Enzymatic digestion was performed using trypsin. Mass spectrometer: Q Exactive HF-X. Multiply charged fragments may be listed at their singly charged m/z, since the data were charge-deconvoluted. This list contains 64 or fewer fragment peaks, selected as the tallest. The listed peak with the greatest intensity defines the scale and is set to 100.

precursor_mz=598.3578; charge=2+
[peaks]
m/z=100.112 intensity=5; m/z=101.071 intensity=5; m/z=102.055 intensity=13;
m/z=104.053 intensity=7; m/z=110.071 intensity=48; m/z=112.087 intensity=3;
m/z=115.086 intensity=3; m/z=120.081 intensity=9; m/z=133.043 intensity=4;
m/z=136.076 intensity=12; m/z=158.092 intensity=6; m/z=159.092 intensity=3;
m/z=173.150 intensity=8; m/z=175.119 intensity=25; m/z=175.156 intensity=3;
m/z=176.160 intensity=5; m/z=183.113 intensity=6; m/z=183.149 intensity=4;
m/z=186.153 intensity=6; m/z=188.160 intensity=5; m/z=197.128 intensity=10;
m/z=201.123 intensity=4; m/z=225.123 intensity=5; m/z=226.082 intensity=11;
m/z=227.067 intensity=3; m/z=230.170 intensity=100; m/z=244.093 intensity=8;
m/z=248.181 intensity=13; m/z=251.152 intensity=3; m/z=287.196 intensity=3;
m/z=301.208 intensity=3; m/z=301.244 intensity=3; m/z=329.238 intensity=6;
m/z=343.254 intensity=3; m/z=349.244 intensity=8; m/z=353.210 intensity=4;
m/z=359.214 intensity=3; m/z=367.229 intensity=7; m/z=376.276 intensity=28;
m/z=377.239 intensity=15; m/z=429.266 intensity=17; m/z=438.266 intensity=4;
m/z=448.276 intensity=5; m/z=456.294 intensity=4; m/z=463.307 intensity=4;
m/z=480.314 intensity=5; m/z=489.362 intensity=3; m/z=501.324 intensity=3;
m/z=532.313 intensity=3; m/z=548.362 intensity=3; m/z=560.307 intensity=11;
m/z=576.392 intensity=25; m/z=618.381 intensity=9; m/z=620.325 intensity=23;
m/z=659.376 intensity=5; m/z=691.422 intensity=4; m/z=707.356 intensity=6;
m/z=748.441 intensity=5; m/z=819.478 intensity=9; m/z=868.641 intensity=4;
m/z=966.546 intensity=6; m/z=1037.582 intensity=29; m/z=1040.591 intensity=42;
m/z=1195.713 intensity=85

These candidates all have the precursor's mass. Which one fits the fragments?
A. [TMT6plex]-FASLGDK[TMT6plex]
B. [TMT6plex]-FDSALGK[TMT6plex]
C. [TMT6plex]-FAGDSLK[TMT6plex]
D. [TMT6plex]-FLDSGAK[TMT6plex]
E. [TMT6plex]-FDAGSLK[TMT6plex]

[TMT6plex]-FAGDSLK[TMT6plex], listed as C. Matched b and y ion counts: 5 for A, 3 for B, 10 for C, 3 for D and 7 for E.

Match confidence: 99%
Peak assignments: 376.276 y1, 489.362 y2, 576.392 y3, 691.422 y4, 748.441 y5, 819.478 y6, 377.239 b1, 448.276 b2, 620.325 b4, 707.356 b5, 349.244 a1, 1195.713 prec, 120.081 Imm-F, 230.170 intact tag